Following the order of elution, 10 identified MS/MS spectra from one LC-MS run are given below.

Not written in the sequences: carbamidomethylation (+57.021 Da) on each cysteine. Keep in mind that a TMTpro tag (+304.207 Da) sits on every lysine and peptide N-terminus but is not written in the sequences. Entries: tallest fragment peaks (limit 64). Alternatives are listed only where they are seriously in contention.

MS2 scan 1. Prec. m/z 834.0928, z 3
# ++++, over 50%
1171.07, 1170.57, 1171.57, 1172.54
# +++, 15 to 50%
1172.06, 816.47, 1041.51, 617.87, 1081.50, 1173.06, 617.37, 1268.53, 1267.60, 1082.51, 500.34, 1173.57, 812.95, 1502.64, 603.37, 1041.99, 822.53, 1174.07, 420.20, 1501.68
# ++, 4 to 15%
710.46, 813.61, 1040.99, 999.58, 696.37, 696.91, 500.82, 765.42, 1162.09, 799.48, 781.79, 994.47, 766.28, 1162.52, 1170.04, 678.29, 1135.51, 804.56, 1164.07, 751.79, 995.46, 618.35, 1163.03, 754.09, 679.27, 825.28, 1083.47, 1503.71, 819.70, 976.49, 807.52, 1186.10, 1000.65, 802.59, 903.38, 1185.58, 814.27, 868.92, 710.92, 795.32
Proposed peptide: DKFPHWSTQSGACNTR, almost certain, 99%
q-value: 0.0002
From protein: Putative secreted protein (KY5_2415, A0A291Q7G2)
Observed mass: 2499.257 Da
Peak annotations: 1041.51 y15(2+), 1081.50 y10, 617.37 b5(2+), 1267.60 y11, 1082.51 y10 13C, 500.34 b3(2+), 603.37 y5-18, 420.20 b1, 1501.68 y13, 710.46 b6(2+), 999.58 b3, 765.42 y7, 994.47 y9, 678.29 y6, 804.56 b8(2+), 1164.07 b15(2+), 751.79 y13(2+), 754.09 b7(2+), 825.28 y14(2+), 1000.65 b3 13C, 868.92 b9(2+)

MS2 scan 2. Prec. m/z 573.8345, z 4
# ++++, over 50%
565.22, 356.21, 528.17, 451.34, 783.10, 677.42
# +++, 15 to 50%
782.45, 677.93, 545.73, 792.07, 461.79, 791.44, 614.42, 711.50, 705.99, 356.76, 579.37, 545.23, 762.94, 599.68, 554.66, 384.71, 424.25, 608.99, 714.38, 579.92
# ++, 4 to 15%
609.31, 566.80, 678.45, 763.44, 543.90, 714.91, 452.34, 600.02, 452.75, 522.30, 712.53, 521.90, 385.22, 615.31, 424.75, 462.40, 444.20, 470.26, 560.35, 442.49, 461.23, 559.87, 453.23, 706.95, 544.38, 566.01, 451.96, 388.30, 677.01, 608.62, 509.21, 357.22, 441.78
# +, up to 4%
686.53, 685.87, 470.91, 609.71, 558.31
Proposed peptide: KYGEAPVGNGPYK, almost certain, 99%
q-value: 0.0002
From protein: Dipeptide-binding ABC transporter, periplasmic substrate-binding component (KY5_5211, A0A291QEU3)
Observed mass: 2291.309 Da
Peak annotations: 356.21 y3(2+), 451.34 y1, 677.42 b7(2+), 791.44 b10(2+), 614.42 y2, 711.50 y3, 705.99 b8(2+), 579.37 b5(2+), 762.94 b9(2+), 543.90 b4(2+), 712.53 y3 13C, 615.31 y2 13C

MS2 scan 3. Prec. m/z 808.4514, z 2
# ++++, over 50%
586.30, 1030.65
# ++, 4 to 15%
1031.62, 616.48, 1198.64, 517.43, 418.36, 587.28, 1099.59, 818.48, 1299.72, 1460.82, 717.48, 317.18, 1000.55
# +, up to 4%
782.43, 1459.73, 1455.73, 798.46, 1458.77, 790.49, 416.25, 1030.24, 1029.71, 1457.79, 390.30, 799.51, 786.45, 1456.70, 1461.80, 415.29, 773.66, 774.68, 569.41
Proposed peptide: LVVTTPDPGDAAR, almost certain, 99%
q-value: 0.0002
From protein: Methionine ABC transporter ATP-binding protein (KY5_4730, A0A291QDV1)
Observed mass: 1614.888 Da
Peak annotations: 586.30 y6, 1030.65 b7, 1031.62 b7 13C, 616.48 b3, 1198.64 y12, 517.43 b2, 418.36 b1, 587.28 y6 13C, 1099.59 y11, 818.48 b5, 1299.72 b10, 717.48 b4, 317.18 y3, 1000.55 y10, 798.46 y8, 390.30 a1

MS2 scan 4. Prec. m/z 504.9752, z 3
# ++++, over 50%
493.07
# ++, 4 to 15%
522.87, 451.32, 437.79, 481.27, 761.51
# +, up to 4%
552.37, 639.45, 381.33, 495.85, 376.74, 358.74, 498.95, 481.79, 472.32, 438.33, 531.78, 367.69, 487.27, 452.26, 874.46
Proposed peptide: DELVLSTK, highly likely, 90%
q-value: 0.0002
From protein: Putative ion channel subunit (KY5_5152c, A0A291QED4)
Observed mass: 1511.904 Da
Peak annotations: 522.87 b7-18(2+), 451.32 y1, 437.79 b5(2+), 481.27 b6(2+), 761.51 b4, 552.37 y2, 639.45 y3, 381.33 b4(2+), 376.74 y4(2+), 452.26 y1 13C

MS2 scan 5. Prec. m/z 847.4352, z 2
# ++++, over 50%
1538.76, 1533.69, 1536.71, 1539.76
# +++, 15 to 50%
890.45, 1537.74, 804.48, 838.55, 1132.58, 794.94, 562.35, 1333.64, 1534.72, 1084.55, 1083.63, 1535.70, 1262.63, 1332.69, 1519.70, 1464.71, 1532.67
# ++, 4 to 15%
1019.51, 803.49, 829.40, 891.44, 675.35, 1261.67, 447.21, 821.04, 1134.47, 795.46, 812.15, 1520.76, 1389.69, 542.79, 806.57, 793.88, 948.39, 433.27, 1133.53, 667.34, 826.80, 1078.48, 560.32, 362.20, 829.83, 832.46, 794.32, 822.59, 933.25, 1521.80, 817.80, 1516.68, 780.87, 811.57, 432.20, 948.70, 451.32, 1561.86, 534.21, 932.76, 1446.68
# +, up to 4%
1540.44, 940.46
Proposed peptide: GAELESGWQAWR, almost certain, 99%
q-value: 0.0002
From protein: AAA+ ATPase domain-containing protein (KY5_5107c, A0A291QFB1)
Observed mass: 1692.856 Da
Peak annotations: 890.45 y7, 804.48 b5, 838.55 precursor-18(2+), 1132.58 y9, 562.35 b3, 1333.64 b10, 1262.63 b9, 1332.69 y11, 1519.70 b11, 1019.51 y8, 803.49 y6, 675.35 b4, 1261.67 y10, 1134.47 b8, 1520.76 b11 13C, 948.39 b7, 433.27 b2, 1133.53 y9 13C, 560.32 y4, 362.20 b1, 432.20 y3, 534.21 a3

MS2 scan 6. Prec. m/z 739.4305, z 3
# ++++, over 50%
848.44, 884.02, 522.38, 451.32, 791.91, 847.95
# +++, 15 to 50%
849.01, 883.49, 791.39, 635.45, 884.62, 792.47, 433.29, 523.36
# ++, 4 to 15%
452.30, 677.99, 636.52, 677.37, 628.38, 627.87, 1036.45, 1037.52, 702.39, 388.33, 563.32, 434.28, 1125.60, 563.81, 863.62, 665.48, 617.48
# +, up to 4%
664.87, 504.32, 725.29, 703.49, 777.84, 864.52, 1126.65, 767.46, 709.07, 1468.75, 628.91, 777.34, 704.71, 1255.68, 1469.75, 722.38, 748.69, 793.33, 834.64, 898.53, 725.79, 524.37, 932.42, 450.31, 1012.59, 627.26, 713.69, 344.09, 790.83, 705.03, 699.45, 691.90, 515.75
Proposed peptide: QPGDPVNLEVDIIAK, almost certain, 99%
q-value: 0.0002
From protein: Riboflavin synthase (KY5_1193c, A0A291Q3A3)
Observed mass: 2215.270 Da
Peak annotations: 848.44 b13(2+), 522.38 y2, 451.32 y1, 791.91 b12(2+), 883.49 b14(2+), 635.45 y3, 433.29 b1, 523.36 y2 13C, 452.30 y1 13C, 636.52 y3 13C, 677.37 b10(2+), 627.87 b9(2+), 702.39 b4, 563.32 b8(2+), 1125.60 b8, 863.62 y5, 617.48 y3-18, 504.32 y2-18, 703.49 b4 13C, 864.52 y5 13C, 1126.65 b8 13C, 1468.75 b11, 1469.75 b11 13C, 748.69 y4, 898.53 b6, 1012.59 b7

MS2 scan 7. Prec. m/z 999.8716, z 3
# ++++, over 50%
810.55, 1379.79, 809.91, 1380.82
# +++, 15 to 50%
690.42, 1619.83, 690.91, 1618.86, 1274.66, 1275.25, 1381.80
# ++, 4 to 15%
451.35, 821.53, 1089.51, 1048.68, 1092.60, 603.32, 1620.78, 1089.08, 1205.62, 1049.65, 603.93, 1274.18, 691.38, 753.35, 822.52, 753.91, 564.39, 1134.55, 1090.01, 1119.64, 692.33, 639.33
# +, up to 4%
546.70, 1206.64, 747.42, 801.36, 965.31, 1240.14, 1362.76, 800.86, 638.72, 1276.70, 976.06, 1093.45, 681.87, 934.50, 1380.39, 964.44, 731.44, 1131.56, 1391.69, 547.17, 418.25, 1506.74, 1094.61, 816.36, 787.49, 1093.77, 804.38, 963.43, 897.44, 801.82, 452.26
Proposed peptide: ISGGSADAEIADNIPYANIEQLK, almost certain, 99%
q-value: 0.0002
From protein: ABC-type dipeptide transport system, periplasmic component (KY5_2634, A0A291Q7R3)
Observed mass: 2996.593 Da
Peak annotations: 1379.79 y9, 809.91 b14(2+), 690.42 y9(2+), 1619.83 b14 13C, 1618.86 b14, 451.35 y1, 821.53 y4, 1089.51 b19(2+), 1048.68 y6, 1092.60 b9, 603.32 b10(2+), 1205.62 b10, 1049.65 y6 13C, 1274.18 b22(2+), 753.35 b13(2+), 822.52 y4 13C, 564.39 y2, 1119.64 y7, 1206.64 b10 13C, 1362.76 y9-17, 1276.70 b11, 1093.45 b9 13C, 934.50 y5, 1391.69 b12, 418.25 b1, 963.43 b8, 452.26 y1 13C

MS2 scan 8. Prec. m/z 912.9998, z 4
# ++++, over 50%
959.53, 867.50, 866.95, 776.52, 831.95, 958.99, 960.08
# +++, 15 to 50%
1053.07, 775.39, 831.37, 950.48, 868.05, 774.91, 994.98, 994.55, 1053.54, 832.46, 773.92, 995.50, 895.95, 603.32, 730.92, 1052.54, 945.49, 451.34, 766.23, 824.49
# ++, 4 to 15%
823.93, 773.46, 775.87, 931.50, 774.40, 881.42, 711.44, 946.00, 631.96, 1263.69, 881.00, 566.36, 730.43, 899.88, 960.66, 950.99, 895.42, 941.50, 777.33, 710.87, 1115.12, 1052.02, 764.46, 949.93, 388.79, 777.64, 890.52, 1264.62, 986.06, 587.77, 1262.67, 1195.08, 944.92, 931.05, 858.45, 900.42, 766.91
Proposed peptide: LNAPGVTSFAGTGALAGVNTPLAGTDTNPLDK, highly likely, 90%
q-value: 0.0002
From protein: Zinc carboxypeptidase (KY5_1872c, A0A291Q522)
Observed mass: 3647.970 Da
Peak annotations: 866.95 b16(2+), 776.52 y4, 958.99 y16(2+), 1053.07 b20(2+), 994.98 y17(2+), 603.32 b3, 451.34 y1, 773.46 y12(2+), 881.00 y14(2+), 566.36 y2, 895.42 b17(2+), 777.33 y4 13C, 1115.12 y20(2+), 388.79 y4(2+), 890.52 y5, 1262.67 b10

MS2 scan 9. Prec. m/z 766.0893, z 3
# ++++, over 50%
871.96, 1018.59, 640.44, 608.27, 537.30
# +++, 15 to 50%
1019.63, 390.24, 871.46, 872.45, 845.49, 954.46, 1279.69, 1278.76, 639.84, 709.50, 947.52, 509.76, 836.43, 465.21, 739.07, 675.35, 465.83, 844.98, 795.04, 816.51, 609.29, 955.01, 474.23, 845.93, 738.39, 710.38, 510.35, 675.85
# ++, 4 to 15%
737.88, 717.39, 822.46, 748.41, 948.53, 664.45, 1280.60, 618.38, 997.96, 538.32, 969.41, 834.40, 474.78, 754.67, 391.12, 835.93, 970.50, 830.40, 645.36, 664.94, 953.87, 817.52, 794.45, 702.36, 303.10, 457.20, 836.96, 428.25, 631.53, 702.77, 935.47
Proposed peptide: IAEESIAPVLM[Oxidation]LTAFSQR, almost certain, 99%
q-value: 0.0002
Observed mass: 2295.246 Da
Peak annotations: 1018.59 b7, 608.27 y5, 537.30 y4, 1019.63 b7 13C, 390.24 y3, 871.46 b14-18(2+), 954.46 b15(2+), 1278.76 y11, 639.84 y11(2+), 709.50 y6, 947.52 b6, 675.35 y12(2+), 844.98 b13(2+), 816.51 b5-18, 609.29 y5 13C, 738.39 b11(2+), 710.38 y6 13C, 822.46 y7, 948.53 b6 13C, 664.45 b10(2+), 618.38 b3, 538.32 y4 13C, 969.41 y8, 834.40 b5, 391.12 y3 13C, 970.50 y8 13C, 817.52 b5-18 13C, 794.45 b12(2+), 303.10 y2

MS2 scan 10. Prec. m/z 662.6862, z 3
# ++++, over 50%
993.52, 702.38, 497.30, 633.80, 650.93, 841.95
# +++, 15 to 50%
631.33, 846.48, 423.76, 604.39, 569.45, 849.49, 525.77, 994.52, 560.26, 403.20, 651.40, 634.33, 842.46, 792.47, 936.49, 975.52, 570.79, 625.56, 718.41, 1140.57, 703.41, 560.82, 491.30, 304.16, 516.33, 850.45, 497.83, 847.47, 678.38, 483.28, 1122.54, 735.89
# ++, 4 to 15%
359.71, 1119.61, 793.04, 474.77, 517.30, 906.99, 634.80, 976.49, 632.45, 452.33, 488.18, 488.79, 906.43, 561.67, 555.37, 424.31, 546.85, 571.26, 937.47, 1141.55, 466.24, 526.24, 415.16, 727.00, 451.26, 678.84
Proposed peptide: WINQFGSFADLVER, almost certain, 99%
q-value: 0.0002
From protein: DNA polymerase I (polA, A0A291Q672)
Observed mass: 1985.037 Da
Peak annotations: 993.52 y9 or b5, 702.38 y6, 497.30 y9(2+), 633.80 b8-18(2+), 841.95 b12(2+), 631.33 y5, 846.48 b4, 604.39 b2, 569.45 b7(2+), 849.49 y7, 560.26 b7-18(2+), 403.20 y3, 792.47 b11(2+), 936.49 y8, 975.52 b5-18 or y9-18, 570.79 y10(2+), 718.41 b3, 1140.57 y10, 703.41 y6 13C, 491.30 b1, 304.16 y2, 516.33 y4, 850.45 y7 13C, 847.47 b4 13C, 678.38 b9(2+), 1122.54 y10-18, 735.89 b10(2+), 1119.61 b7-18, 632.45 y5 13C, 906.43 b13(2+), 937.47 y8 13C, 1141.55 y10 13C, 727.00 b10-18(2+)

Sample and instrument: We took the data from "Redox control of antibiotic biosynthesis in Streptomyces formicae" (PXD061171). Material from Streptomyces formicae was analysed. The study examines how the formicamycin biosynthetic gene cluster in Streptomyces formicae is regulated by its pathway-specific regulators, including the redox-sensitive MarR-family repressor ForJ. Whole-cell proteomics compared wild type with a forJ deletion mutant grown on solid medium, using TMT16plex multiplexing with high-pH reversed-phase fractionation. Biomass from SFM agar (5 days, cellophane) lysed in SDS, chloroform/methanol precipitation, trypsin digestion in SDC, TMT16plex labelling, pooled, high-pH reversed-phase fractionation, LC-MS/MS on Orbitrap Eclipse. Recorded for this sample: material: whole-cell biomass; medium: SFM agar; time: 5 days growth. The peptides result from digestion with trypsin. Spectra from Orbitrap Eclipse, fragmentation method CID. Fragment tolerance: 0.5 m/z.